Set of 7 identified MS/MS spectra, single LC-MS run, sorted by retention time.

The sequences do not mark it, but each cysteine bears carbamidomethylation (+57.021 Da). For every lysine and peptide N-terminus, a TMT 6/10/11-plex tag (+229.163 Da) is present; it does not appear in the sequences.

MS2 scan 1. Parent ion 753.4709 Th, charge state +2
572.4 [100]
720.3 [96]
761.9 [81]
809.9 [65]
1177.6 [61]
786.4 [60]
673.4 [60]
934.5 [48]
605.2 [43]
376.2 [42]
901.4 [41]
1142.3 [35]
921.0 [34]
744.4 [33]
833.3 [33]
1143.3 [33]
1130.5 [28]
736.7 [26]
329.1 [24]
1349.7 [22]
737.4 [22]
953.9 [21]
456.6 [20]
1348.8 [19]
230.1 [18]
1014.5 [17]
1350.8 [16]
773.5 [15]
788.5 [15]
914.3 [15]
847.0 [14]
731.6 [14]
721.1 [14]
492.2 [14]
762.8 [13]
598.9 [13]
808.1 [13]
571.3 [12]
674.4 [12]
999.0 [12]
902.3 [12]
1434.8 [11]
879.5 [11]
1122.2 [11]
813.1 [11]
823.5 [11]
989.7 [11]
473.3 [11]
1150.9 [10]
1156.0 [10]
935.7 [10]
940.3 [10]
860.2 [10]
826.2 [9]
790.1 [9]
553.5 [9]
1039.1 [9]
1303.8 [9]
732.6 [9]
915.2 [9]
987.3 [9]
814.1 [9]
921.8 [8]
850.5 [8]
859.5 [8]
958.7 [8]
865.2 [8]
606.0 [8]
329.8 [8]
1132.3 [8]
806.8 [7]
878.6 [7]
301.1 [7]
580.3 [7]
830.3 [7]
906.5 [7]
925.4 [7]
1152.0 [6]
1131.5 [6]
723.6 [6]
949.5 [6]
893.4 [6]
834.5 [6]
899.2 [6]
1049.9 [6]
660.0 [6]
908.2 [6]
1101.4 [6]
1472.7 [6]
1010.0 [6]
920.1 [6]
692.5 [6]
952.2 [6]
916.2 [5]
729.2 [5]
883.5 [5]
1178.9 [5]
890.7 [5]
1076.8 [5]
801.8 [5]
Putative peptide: VYLDLTPVK
Match confidence: 99%
What each peak is: y3 572.4, b4 720.3, y8 1177.6, y5 786.4, y4 673.4, b6 934.5, b3 605.2, y1 376.2, y6 901.4, prec-H2O++ 744.4, b5 833.3, b8 1130.5, b1 329.1, y7 1014.5, b4 iso1 721.1, b2 492.2, y4 iso1 674.4, y6 iso1 902.3, b3 iso1 606.0, a1 301.1, y8-H2O++ 580.3, a6 906.5, b8 iso1 1131.5, b5 iso1 834.5, y6-H2O 883.5

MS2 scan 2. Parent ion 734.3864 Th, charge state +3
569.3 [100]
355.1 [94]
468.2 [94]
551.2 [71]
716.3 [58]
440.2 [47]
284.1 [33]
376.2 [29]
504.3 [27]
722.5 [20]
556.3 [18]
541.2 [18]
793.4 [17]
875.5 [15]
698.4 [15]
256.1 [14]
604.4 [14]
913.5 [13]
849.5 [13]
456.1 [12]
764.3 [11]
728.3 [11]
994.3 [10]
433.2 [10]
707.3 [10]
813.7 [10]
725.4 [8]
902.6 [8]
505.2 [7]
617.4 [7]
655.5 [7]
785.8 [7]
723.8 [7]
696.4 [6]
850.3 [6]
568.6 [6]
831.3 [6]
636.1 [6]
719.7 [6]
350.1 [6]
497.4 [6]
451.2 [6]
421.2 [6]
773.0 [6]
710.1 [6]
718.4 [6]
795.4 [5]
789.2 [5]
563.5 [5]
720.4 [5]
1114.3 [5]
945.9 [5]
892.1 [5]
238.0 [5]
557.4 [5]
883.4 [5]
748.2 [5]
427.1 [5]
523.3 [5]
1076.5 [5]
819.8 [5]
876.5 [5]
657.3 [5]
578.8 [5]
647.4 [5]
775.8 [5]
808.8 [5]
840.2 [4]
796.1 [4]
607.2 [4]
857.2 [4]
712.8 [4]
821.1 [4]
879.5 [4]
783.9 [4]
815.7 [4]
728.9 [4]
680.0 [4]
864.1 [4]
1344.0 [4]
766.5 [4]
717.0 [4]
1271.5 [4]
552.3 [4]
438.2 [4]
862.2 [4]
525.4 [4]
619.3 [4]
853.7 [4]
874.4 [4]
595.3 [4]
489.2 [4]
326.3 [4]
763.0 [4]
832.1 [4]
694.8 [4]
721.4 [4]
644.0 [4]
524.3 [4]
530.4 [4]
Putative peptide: NLVTAFSNMDDM[+15.9949]LQK
Match confidence: 99%
What each peak is: b2-NH3 or y5++ 440.2, y1 376.2, y2 504.3, b3 556.3, b6 875.5, b9++ 604.4, b14++ 913.5, b13++ 849.5, y4 764.3, y6 994.3, y2 iso1 505.2, y3 617.4, y11++ 773.0, b3 iso1 557.4, b8 1076.5, b6 iso1 876.5, b4 657.3, y5 879.5

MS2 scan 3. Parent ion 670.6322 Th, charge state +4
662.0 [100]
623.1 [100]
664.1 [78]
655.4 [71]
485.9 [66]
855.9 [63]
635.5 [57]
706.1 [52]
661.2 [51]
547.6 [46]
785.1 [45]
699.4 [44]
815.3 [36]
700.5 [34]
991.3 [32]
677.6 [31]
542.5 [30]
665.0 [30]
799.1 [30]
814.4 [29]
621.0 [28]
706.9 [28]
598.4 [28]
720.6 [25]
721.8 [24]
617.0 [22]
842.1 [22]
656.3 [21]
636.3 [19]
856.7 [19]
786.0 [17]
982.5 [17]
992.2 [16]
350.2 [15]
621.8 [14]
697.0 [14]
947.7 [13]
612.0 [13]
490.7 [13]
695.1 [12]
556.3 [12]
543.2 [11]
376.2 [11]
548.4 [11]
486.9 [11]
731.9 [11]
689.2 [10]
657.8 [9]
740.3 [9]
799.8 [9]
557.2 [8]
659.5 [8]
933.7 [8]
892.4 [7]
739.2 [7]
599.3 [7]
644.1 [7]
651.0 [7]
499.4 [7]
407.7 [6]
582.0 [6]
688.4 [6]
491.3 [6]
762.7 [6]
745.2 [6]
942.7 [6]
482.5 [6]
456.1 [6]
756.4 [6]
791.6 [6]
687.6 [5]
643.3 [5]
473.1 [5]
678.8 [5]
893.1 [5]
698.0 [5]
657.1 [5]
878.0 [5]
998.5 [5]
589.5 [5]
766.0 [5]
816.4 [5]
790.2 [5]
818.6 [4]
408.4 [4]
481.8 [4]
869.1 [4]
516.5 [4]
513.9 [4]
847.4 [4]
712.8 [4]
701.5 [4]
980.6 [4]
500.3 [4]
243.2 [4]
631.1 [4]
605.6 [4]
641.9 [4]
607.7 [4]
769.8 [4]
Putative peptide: VVAVTPTTLELGWLRPQAEVDR
Match confidence: 99%
What each peak is: y11++ 664.1, y8++ 485.9, b14++ 855.9, y10++ 635.5, b12++ 706.1, y17+++ 661.2, y13++ 785.1, b5 699.4, y17++ 991.3, b11++ 677.6, y9++ 542.5, b13++ 799.1, y7 814.4, b4 598.4, y12++ 720.6, b12-H2O++ 697.0, b4 iso1 599.3, b3 499.4, b8 998.5, b8-H2O 980.6

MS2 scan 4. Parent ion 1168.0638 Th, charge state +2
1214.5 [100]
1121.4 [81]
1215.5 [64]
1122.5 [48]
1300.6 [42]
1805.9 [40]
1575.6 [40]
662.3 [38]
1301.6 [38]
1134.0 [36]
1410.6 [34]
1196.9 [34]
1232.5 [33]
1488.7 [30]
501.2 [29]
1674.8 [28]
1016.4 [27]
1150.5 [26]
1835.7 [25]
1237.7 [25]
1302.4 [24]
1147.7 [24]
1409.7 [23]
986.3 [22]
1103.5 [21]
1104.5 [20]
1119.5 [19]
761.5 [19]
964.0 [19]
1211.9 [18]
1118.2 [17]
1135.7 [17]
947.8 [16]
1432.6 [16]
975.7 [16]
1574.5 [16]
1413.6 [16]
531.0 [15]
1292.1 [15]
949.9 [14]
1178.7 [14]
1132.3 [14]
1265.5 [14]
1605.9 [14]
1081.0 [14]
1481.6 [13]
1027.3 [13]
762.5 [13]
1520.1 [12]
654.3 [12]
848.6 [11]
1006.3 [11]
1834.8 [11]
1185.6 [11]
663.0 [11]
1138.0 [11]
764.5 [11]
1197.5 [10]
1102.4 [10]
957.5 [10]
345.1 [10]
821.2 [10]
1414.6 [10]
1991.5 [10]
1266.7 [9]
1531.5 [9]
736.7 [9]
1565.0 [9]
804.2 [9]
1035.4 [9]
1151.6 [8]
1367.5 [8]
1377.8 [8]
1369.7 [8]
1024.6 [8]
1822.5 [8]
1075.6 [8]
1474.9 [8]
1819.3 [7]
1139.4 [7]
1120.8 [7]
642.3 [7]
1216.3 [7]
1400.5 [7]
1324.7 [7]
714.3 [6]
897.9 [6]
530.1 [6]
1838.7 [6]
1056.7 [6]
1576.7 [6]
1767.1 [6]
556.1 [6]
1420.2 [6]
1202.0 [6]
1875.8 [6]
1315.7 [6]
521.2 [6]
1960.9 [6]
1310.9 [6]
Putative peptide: DSVMVSWSPPVASFDYYR
Match confidence: 99%
What each peak is: y10 1214.5, b8 1121.4, y10 iso1 1215.5, b8 iso1 1122.5, b4 662.3, y11 1301.6, y3 501.2, b7-H2O 1016.4, y11 iso1 1302.4, b8-H2O 1103.5, b15 1834.8, y10-NH3 1197.5, b1 345.1, y11-H2O++ 642.3, b10 1315.7

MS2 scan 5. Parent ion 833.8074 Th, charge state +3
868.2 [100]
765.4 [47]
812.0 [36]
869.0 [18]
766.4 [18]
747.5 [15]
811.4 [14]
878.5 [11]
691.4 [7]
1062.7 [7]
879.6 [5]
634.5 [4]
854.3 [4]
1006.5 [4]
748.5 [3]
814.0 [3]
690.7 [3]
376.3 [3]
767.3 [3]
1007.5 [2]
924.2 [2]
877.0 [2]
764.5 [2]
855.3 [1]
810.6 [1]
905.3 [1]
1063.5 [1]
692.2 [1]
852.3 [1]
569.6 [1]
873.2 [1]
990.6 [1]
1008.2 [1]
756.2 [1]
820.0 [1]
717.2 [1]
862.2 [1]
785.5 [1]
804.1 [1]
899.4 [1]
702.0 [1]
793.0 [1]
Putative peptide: NM[+15.9949]GAHAVVLELLQIPYEK
Match confidence: 90%
What each peak is: b14++ 868.2, y4 765.4, y4 iso1 766.4, b12++ 747.5, b13++ 811.4, y5 878.5, b11++ 691.4, b17++ 1062.7, y5 iso1 879.6, b10++ 634.5, y6 1006.5, y1 376.3

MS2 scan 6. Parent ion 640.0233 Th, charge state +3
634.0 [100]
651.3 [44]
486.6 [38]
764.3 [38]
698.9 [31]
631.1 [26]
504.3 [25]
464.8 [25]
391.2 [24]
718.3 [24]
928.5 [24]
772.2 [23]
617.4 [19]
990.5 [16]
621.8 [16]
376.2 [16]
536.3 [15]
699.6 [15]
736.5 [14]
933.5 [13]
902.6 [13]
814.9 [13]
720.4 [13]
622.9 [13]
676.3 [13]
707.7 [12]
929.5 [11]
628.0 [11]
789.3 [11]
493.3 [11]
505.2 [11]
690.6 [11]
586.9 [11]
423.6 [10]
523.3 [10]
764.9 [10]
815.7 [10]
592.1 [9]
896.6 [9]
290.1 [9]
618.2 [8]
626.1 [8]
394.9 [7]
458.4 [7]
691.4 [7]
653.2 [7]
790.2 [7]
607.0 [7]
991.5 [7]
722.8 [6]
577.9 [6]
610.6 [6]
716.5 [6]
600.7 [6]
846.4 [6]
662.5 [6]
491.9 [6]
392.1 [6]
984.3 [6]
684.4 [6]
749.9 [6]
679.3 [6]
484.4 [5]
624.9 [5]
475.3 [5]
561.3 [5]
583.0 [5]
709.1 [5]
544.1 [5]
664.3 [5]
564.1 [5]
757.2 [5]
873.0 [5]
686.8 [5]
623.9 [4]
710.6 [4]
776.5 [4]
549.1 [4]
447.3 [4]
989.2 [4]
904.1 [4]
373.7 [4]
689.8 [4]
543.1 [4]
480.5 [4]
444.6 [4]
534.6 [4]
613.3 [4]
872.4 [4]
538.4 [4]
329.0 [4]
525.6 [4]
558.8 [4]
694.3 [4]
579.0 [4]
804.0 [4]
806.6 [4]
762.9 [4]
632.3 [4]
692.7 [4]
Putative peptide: VMTDLGSGPITLLTDR
Match confidence: 99%
What each peak is: prec-H2O+++ 634.0, b11++ 651.3, b8-H2O++ 486.6, b13++ 764.3, b12-H2O++ 698.9, y4 504.3, y8++ 464.8, y3 391.2, y6 718.3, y8 928.5, y5 617.4, b8 990.5, y12++ 621.8, b7 933.5, b14++ 814.9, b4 676.3, y8 iso1 929.5, b5 789.3, y9++ 493.3, y4 iso1 505.2, y2 290.1, y5 iso1 618.2, b5 iso1 790.2, b8 iso1 991.5, b6 846.4, y3 iso1 392.1, y13++ 679.3, b3 561.3

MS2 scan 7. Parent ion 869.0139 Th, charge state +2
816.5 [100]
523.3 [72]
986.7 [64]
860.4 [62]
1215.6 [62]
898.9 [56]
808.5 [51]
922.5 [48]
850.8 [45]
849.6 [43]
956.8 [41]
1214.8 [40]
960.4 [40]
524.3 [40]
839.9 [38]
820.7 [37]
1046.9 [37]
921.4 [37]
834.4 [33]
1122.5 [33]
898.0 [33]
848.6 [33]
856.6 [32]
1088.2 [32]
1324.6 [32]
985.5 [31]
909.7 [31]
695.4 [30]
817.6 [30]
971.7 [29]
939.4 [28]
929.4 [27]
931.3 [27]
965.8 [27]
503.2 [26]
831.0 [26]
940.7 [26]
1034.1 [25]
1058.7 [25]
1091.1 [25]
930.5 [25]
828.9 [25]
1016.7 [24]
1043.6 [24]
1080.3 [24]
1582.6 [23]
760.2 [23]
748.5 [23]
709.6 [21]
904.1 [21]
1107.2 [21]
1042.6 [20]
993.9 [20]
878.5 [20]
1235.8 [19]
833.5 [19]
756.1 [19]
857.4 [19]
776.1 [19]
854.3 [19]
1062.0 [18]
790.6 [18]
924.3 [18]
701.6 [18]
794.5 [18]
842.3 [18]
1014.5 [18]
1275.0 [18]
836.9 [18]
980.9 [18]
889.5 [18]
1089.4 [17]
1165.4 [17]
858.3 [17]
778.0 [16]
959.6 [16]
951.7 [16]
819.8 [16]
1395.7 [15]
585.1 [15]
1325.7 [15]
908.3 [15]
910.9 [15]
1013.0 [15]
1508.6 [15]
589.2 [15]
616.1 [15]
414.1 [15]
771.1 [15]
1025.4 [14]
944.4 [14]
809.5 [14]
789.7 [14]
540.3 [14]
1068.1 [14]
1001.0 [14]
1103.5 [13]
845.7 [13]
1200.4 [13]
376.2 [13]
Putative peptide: AISSLDLLGDFK
Match confidence: 99%
What each peak is: b6 816.5, y2 523.3, y5 808.5, b10 1214.8, y4 695.4, b6 iso1 817.6, b8 1042.6, b5 701.6, y5 iso1 809.5, y1 376.2

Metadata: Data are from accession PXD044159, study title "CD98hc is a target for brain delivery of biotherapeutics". Source species: Homo sapiens. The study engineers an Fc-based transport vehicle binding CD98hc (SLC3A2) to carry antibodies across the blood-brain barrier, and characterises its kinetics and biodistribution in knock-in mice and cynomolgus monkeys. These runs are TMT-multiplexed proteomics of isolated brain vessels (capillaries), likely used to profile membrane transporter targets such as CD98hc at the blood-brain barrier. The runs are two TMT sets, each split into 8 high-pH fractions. Brain capillaries lysed in DDM buffer, sonicated, reduced/alkylated, TCA-precipitated, LysC/trypsin digested, TMT 10-plex labelled, pooled, high-pH reversed-phase fractionated into 8 fractions; LC-MS2/MS3 on Orbitrap Fusion. The peptides come from proteins digested with trypsin. Mass spectrometer Orbitrap Fusion, fragmentation CID. Fragment m/z values are accurate only to about 0.5.